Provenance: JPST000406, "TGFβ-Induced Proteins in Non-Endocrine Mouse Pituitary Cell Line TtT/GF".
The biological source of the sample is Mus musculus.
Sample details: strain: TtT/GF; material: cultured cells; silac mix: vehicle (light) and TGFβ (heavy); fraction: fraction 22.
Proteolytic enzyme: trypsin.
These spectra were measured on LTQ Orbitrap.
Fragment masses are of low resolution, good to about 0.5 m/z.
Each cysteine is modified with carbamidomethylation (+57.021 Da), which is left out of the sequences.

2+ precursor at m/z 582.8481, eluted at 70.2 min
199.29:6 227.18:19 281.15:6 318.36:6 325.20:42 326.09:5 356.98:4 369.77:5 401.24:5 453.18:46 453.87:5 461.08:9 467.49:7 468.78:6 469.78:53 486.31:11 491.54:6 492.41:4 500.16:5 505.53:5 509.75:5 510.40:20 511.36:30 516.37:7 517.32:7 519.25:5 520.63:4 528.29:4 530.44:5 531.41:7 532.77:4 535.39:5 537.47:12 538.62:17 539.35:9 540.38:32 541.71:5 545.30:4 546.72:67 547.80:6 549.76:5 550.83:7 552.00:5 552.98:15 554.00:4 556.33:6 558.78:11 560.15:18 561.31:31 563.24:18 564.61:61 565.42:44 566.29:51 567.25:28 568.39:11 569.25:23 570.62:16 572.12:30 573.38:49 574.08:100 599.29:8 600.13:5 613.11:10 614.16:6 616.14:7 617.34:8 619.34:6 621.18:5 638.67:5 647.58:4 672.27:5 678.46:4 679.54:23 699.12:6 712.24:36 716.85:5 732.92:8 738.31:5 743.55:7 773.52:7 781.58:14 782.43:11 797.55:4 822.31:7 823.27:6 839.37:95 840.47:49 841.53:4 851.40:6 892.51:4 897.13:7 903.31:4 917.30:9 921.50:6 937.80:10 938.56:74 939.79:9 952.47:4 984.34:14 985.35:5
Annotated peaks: 325.20 y3 +GSR[Label:13C(6)], 453.18 y4 +Q, 566.29 y5 +L, 679.54 y6 +L, 839.37 y7 +C, 938.56 y8 +V, 469.78 y8(2+), 227.18 b2 +IL, 486.31 b4 +VC, 599.29 b5 +L, 921.50 y8-NH3, 574.08 precursor-H2O(2+)
Sequence: ILVCLLQGSR[Label:13C(6)]
Chance of being right: 0.99
Calculated mass: 1163.6792 Da; Mass error: +2.1 ppm; Matched intensity: 34%; Bonds covered: 6 of 9; Source protein: Annexin A8 (Anxa8, O35640); Protein positions: 158-167; Taxon: Mus musculus; Residues whose order the peaks leave open: G8-R10